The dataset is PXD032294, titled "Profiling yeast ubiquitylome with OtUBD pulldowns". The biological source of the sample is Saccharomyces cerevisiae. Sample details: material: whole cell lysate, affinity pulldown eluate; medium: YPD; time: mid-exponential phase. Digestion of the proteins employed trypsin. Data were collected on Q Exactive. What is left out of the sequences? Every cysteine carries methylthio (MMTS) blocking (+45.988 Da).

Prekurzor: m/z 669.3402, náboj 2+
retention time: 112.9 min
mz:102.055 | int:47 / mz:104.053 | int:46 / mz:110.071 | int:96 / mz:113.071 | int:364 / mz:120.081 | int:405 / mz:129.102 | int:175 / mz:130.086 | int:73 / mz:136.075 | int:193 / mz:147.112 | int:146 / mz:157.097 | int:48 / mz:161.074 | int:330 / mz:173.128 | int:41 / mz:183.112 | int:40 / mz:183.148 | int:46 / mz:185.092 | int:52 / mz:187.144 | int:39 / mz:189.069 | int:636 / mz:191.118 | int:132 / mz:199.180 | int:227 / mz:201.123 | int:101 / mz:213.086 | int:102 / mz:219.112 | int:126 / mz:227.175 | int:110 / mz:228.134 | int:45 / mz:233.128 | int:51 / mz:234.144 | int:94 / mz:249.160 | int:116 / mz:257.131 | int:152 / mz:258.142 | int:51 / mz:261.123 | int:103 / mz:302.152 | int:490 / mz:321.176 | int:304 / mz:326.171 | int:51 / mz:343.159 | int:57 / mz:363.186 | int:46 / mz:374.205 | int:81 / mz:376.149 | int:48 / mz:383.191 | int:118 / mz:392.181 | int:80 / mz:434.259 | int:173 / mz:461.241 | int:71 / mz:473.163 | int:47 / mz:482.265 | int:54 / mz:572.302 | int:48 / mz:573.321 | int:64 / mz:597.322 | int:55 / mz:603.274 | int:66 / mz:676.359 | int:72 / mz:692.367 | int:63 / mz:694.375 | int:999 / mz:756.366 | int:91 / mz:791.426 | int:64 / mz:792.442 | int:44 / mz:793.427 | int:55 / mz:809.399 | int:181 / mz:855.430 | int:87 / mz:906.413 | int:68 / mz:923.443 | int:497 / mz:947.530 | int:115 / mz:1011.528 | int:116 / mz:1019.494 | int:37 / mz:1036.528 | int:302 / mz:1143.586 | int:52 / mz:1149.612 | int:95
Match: GMLLNDPYLSSK
Reliability: 99%
PTMs: none | Molecular formula: C59H96N14O19S | Monoisotopic mass: 1336.6697 Da | Precursor mass error: -2.9 ppm | Bonds covered: 10 of 11 | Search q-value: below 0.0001 | Precursor neutral mass: 1336.666 Da | Order taken from the database: G1-M2
Explained peaks: 147.11 y1, 234.14 y2, 321.18 y3, 434.26 y4, 597.32 y5, 694.38 y6, 809.40 y7, 923.44 y8, 1036.53 y9, 1149.61 y10, 189.07 b2, 302.15 b3, 129.10 y1-H2O, 130.09 y1-NH3, 676.36 y6-H2O, 906.41 y8-NH3, 1019.49 y9-NH3, 161.07 a2, 173.13 LS-CO internal, 183.11 LS-H2O internal, 185.09 DP-CO internal, 199.18 LL-CO internal, 201.12 LS internal, 213.09 DP internal, 227.18 LL internal, 228.13 LN internal, 233.13 PY-CO internal, 261.12 PY internal, 343.16 LND internal, 374.21 PYL internal, 376.15 DPY internal, 461.24 PYLS internal, 104.05 immonium M, 136.08 immonium Y